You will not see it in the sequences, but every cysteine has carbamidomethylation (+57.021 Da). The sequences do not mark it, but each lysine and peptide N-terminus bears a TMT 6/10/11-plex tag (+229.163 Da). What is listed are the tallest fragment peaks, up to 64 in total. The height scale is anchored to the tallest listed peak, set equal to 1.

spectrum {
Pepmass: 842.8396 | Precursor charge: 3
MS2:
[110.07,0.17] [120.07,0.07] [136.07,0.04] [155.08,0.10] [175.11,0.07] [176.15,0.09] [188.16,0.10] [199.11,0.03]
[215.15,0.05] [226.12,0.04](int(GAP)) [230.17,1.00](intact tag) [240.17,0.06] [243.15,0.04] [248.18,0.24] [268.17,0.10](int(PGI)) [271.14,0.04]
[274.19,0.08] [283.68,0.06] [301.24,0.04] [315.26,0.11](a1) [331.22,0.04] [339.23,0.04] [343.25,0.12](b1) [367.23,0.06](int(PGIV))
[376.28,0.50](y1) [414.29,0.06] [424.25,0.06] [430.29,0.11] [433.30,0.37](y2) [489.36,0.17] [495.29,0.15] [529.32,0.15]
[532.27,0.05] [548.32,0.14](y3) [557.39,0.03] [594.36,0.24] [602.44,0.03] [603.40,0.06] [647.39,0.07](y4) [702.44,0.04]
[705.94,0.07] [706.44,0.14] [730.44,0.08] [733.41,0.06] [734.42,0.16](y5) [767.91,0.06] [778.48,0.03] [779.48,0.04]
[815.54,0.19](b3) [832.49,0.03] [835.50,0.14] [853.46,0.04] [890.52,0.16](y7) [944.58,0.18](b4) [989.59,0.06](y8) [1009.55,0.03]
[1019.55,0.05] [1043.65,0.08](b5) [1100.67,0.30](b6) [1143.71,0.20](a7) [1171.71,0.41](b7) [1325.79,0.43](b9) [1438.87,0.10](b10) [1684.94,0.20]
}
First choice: IKDEVGAPGIVVGVSVDGK
Confidence: 99%
Mods: only the fixed ones
Molecular formula: C105[13C]12H199N24[15N]3O33
Calculated monoisotopic mass: 2525.5037 Da
Intensity explained: 58%
Backbone bonds with an ion: 15 of 18
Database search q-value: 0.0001
Protein's organism: Homo sapiens
Residues the ladder does not order: K2-D3, P8-G9, G13-V14

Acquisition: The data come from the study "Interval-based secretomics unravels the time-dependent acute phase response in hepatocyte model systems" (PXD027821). The sample derives from Homo sapiens. Secretomes dried, processed by SP3, digested with trypsin/LysC, TMT-labelled, pooled, high-pH reversed-phase fractionated into 8 fractions; nanoLC C18 50 cm, DDA on Q Exactive Plus or Orbitrap Fusion Lumos. Recorded for this sample: material: secretome (cell culture supernatant). Proteolytic enzyme: trypsin.